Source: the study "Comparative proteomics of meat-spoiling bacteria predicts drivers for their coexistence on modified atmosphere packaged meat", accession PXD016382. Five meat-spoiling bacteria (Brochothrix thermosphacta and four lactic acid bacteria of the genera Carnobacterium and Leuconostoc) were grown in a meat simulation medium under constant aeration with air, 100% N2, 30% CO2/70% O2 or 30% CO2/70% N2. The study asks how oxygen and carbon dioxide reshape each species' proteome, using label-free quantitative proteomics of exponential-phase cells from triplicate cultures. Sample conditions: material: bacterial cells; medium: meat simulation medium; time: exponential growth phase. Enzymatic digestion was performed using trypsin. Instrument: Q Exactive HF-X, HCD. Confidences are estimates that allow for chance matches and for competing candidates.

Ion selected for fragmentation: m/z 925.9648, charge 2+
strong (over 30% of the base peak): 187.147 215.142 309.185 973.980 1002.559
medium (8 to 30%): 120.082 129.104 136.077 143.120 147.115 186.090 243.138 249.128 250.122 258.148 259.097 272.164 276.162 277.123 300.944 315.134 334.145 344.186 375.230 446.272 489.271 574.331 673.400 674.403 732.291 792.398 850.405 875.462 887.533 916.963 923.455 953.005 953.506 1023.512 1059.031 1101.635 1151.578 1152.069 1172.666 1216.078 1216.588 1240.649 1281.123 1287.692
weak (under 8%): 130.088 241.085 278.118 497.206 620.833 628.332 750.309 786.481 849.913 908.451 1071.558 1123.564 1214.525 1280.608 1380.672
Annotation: 120.082 -> imm F; 129.104 -> y1-H2O; 130.088 -> y1-NH3; 147.115 -> y1; 249.128 -> a2; 258.148 -> y2-H2O; 276.162 -> y2; 277.123 -> b2; 334.145 -> b3; 375.230 -> y3; 446.272 -> y4; 574.331 -> y5; 673.400 -> y6; 732.291 -> b7-H2O; 750.309 -> b7; 786.481 -> y7; 887.533 -> y8; 916.963 -> p-H2O^2+; 1002.559 -> y9; 1101.635 -> y10; 1172.666 -> y11; 1287.692 -> y12
ID: FEGTEDAVDTIVQAVEK
Confidence: 99%
PTMs: none
Molecular formula: C80H127N19O31
Calculated monoisotopic mass: 1849.8945 Da
Error: +11.1 ppm
Intensity explained: 33%
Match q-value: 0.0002
Observed mass: 1849.915 Da
Stretches of unproven order: F1-E2, T4-E5